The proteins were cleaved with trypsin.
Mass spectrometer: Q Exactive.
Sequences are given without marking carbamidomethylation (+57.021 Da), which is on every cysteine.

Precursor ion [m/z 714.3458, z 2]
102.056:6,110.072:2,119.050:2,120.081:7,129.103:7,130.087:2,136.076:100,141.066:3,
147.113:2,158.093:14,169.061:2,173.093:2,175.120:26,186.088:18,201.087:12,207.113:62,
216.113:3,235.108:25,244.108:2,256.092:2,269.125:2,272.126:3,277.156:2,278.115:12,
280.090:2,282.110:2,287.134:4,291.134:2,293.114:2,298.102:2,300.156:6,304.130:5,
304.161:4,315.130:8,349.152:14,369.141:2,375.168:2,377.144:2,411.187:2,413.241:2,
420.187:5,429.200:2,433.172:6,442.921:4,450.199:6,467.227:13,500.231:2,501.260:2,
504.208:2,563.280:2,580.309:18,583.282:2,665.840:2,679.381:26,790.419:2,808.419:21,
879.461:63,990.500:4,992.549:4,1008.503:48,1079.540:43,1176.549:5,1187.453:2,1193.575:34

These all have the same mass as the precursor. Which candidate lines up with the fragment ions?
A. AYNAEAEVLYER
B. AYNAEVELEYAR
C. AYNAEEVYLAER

(A)

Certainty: very high
Ion assignments: 175.120 y1 +R; 304.161 y2 +E; 467.227 y3 +Y; 580.309 y4 +L; 679.381 y5 +V; 808.419 y6 +E; 879.461 y7 +A; 1008.503 y8 +E; 1079.540 y9 +A; 1193.575 y10 +N; 235.108 b2 +AY; 349.152 b3 +N; 420.187 b4 +A; 158.093 y1-17; 287.134 y2-17; 450.199 y3-17; 563.280 y4-17; 790.419 y6-18; 990.500 y8-18; 1176.549 y10-17; 207.113 a2; 173.093 internal AE-28; 186.088 internal NA; 201.087 internal AE; 272.126 internal AEA; 277.156 internal LY; 278.115 internal YN; 293.114 internal YE; 300.156 internal AEV; 315.130 internal NAE; 413.241 internal AEVL; 429.200 internal EAEV; 102.056 immonium E; 136.076 immonium Y